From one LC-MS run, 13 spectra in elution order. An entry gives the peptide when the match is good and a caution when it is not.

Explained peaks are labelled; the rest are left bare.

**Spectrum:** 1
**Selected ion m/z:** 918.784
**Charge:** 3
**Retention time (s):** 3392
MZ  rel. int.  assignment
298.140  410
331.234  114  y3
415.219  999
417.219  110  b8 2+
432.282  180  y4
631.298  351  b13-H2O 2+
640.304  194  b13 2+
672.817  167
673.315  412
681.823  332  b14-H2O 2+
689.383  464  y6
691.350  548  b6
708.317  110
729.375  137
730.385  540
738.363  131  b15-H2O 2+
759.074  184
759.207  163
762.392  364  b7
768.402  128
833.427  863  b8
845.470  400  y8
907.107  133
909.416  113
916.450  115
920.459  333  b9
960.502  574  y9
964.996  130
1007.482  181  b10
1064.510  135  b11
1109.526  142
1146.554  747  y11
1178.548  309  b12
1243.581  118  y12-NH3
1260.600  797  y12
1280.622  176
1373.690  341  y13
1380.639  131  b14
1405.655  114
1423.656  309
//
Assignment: RNFSSVAASSGNTTLNGEDGVEQTAIK picked at isotope +1
Match probability: 90%
Bond coverage: 16 of 26; Residues whose order the peaks leave open: R1-V6, G17-E18, G20-V21, E22-Q23, A25-K27

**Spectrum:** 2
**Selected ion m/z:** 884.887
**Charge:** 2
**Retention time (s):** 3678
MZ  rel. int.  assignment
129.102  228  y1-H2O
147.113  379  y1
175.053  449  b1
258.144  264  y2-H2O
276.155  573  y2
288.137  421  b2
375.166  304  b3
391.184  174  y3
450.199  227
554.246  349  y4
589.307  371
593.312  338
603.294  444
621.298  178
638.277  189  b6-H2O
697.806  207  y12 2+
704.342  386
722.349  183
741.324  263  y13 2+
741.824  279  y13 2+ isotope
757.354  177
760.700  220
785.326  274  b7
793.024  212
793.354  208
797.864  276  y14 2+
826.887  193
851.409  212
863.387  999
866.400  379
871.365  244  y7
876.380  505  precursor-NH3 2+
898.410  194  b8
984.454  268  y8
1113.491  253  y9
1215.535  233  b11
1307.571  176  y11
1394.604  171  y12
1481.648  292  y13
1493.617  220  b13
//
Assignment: [Carbamyl]-MISSGHELTTDYDEK
Match probability: 99%
Bond coverage: 11 of 14; Residues whose order the peaks leave open: G5-H6, T9-D11

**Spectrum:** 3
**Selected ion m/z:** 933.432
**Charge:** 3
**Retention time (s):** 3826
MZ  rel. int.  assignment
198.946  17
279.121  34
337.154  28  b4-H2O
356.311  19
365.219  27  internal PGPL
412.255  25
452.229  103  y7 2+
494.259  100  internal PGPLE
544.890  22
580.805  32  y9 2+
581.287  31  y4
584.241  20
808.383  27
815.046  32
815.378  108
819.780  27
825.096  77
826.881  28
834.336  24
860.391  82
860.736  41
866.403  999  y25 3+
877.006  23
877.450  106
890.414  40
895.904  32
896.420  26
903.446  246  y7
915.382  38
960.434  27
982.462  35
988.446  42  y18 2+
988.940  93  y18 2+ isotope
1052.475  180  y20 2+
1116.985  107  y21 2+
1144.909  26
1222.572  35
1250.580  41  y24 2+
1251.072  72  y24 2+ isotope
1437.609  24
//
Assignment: EAPGPLEGAGEAGGEEADEKPPQFVC[Carbamidomethyl]R picked at isotope +1
Match probability: 90%
Bond coverage: 8 of 26; Residues whose order the peaks leave open: E1-A2, G4-L6, G8-A9, G10-D18, E19-K20, P21-Q23, F24-R27

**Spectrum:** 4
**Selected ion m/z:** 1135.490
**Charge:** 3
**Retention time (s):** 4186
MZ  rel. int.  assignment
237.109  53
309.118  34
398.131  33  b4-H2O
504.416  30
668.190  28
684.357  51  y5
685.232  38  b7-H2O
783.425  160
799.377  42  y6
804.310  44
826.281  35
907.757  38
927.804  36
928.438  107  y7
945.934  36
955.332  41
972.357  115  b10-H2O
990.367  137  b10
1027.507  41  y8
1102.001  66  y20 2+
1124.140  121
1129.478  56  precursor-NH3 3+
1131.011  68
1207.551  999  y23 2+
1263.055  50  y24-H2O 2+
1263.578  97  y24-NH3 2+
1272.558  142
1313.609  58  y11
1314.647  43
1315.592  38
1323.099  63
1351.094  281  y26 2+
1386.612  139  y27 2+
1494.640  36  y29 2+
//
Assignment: ENGDSEAGTEPGGPESTEASSTSQAVEDC[Carbamidomethyl]LHVR picked at isotope +1
Match probability: 90%
Bond coverage: 10 of 32; Residues whose order the peaks leave open: E1-D4, S5-E6, G8-E10, P11-G13, P14-T22, S23-A25, C29-R33

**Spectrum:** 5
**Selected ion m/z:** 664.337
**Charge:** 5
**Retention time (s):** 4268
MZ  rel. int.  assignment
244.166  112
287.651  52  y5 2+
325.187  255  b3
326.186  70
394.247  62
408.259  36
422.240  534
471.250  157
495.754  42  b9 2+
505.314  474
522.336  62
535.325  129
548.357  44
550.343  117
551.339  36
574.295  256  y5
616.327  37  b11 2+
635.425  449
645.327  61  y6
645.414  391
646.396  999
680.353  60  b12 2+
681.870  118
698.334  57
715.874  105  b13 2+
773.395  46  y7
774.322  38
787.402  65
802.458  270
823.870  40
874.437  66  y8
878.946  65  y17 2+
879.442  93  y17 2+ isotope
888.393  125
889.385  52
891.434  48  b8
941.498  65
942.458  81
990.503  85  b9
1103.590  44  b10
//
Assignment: LPNHDTNVVIQQAMPSPQSSSVITQAPSTNR
Match probability: 90%
Bond coverage: 12 of 30; Residues whose order the peaks leave open: L1-N3, H4-V8, P15-I23, P27-R31

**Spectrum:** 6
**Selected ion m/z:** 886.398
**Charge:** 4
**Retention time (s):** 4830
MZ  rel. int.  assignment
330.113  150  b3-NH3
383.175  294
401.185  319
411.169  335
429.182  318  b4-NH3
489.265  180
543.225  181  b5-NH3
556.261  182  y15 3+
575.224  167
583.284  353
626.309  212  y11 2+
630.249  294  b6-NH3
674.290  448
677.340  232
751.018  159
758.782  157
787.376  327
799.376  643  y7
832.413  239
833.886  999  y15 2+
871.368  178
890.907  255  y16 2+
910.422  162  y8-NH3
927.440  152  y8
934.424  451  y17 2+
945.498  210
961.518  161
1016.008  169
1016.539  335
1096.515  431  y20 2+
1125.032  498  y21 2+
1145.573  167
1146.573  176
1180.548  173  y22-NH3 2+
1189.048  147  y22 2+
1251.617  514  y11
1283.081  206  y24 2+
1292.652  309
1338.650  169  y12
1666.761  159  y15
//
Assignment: QMSVNSSIMGMQGPNLSNPC[Carbamidomethyl]ASPQVQPMHSEAK
Match probability: 90%
Bond coverage: 11 of 32; Residues whose order the peaks leave open: Q1-M9, G10-M11, P14-L16, P19-A21, P23-V25, P27-K33

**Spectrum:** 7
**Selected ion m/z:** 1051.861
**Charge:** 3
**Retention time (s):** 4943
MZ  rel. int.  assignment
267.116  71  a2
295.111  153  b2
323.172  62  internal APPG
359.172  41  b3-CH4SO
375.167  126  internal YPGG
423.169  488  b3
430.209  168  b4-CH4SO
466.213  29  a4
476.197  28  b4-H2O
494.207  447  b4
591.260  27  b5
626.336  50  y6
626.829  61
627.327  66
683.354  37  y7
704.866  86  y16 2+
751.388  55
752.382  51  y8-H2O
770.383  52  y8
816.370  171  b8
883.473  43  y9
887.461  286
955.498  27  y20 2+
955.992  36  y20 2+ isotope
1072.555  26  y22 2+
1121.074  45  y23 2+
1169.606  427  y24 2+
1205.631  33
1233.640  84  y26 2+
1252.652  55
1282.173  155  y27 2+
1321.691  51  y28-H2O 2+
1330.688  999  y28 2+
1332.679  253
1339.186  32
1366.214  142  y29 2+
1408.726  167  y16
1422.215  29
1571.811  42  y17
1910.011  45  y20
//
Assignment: M[Oxidation]FQAPPGAPPPHPQLYPGGTGGVLSGPPMGPK
Match probability: 90%
Bond coverage: 15 of 31; Residues whose order the peaks leave open: M1-F2, G7-A8, P11-H12, P13-L15, P17-V23, P27-K32

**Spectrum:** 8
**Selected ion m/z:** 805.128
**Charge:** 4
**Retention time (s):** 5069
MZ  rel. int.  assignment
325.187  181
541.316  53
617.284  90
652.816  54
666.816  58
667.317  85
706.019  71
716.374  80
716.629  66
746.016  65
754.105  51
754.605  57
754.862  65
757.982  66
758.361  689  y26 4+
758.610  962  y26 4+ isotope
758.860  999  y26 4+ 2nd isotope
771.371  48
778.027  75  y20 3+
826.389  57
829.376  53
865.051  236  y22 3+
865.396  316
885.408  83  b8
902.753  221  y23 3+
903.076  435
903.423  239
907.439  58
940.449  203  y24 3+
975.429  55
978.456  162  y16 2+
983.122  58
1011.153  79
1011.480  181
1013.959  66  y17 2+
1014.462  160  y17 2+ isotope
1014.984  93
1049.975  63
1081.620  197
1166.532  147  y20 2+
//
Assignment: DAPNLIC[Carbamidomethyl]TPHAAWYSEQASIEMREEAAR picked at isotope +1
Match probability: 55%
Other contenders: none of these 45%

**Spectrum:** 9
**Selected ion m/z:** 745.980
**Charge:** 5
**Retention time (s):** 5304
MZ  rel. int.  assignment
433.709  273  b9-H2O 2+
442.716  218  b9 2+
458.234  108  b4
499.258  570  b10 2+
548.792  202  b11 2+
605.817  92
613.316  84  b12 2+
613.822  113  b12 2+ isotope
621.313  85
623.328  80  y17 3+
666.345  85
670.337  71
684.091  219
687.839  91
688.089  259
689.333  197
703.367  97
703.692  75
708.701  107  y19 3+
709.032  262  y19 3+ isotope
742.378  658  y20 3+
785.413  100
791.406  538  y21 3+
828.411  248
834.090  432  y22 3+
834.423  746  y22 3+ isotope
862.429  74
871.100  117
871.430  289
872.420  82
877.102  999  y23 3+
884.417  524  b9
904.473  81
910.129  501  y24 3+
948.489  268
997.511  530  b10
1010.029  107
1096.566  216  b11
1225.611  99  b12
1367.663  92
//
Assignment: ARTEPGGSQLVEQFTQQDLEDGRLGLEVGRPEGR picked at isotope +1
Match probability: 90%
Bond coverage: 9 of 33; Residues whose order the peaks leave open: A1-E4, P5-Q9, D18-R34

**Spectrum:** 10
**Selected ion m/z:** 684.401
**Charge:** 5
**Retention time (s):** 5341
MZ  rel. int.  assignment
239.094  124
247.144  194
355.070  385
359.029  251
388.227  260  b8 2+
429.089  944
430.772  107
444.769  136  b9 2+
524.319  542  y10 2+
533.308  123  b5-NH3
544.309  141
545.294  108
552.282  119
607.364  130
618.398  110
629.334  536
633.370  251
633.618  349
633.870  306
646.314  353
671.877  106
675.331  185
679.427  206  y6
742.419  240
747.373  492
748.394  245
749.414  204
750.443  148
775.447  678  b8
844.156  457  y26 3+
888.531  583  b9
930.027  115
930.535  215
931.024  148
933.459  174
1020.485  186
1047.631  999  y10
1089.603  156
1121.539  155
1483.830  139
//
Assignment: NKPPLGPAIPAVSPSAHLAASPALLPSLAPLGHKK
Match probability: 60%
Other contenders: none of these 40%

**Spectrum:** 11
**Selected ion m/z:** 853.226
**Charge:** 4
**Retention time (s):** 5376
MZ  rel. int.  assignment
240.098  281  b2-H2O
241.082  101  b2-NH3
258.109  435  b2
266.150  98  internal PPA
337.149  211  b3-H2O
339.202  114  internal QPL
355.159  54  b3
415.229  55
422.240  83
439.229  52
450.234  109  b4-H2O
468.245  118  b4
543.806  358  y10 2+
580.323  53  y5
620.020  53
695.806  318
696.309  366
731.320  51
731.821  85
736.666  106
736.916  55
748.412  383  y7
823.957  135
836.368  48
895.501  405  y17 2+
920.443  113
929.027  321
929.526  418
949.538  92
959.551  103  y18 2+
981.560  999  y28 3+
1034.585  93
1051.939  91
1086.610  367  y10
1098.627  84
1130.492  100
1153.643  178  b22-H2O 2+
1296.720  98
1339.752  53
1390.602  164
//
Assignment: EQPLPPAPLAMPHIKPPPTTPIPQLPAPQAHK
Match probability: 90%
Bond coverage: 8 of 31; Residues whose order the peaks leave open: E1-Q2, P5-I14, P16-I22, P23-L25, P26-A27, P28-K32

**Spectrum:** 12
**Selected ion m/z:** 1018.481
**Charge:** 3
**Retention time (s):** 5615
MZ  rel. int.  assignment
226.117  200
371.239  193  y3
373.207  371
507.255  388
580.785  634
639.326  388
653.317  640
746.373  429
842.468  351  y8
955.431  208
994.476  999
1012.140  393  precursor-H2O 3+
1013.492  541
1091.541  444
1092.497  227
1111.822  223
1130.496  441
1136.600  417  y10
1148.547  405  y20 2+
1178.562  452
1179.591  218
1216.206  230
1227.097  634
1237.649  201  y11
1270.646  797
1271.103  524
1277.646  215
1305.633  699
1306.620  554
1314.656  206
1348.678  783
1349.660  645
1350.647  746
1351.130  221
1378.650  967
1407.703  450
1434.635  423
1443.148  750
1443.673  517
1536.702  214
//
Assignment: APQGC[Carbamidomethyl]SGVDEC[Carbamidomethyl]ARQEGLTFFGTELAPVR picked at isotope +1
Match probability: 60%
Other contenders: none of these 40%

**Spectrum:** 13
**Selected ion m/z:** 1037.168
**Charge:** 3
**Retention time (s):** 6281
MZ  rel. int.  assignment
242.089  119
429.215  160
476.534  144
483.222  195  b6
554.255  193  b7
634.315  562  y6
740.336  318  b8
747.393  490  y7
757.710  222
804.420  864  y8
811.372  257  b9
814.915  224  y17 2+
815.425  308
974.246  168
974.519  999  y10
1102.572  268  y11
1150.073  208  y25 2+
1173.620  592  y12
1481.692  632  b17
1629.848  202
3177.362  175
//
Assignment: GEPAGAAWAGPGGPFASPSGDVAQGLGLSVDSAR
Match probability: 90%
Bond coverage: 11 of 33; Residues whose order the peaks leave open: G1-A6, G10-S17, P18-V22, G25-L26, S29-R34

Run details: The sample is from Homo sapiens. His10-SUMO-2 conjugates purified in one step under denaturing conditions, digested, and analysed by label-free LC-MS/MS on a Q Exactive. Conditions of this sample: strain: U2OS; extract: His10-SUMO-2 conjugate purification (denaturing). The digest was prepared with trypsin. Fragmentation by HCD.